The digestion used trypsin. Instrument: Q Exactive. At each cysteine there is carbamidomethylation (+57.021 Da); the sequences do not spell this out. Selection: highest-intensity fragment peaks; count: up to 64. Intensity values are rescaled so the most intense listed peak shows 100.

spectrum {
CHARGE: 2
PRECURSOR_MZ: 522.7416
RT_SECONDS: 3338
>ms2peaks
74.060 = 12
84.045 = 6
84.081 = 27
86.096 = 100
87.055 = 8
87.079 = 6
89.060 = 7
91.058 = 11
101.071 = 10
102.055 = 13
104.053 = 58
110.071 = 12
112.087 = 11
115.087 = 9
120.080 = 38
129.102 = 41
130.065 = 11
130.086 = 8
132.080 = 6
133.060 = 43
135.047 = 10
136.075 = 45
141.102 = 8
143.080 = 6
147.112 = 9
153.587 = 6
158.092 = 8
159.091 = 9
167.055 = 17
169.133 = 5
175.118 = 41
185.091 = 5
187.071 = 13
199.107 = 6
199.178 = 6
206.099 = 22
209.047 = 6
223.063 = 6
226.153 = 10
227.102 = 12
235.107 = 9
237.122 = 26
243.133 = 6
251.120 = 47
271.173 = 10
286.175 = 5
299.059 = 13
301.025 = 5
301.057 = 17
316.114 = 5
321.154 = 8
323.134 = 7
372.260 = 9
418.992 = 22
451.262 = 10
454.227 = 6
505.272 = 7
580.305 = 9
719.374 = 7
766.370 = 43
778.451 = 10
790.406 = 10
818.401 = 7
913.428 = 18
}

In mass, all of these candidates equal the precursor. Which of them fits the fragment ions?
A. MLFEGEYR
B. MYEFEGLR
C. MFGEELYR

C. Matches (b and y ions) = 2 for A, 2 for B and 5 for C.

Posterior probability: 0.99
Marked peaks: {"175.118": "y1", "451.262": "y3", "580.305": "y4", "766.370": "y6", "913.428": "y7", "158.092": "y1-NH3", "321.154": "y2-NH3", "251.120": "a2", "187.071": "internal-GE", "243.133": "internal-EL", "316.114": "internal-GEE", "84.045": "Imm-E-H2O", "86.096": "Imm-L/I", "102.055": "Imm-E", "104.053": "Imm-M", "112.087": "Imm-R-NH3", "120.080": "Imm-F", "136.075": "Imm-Y"}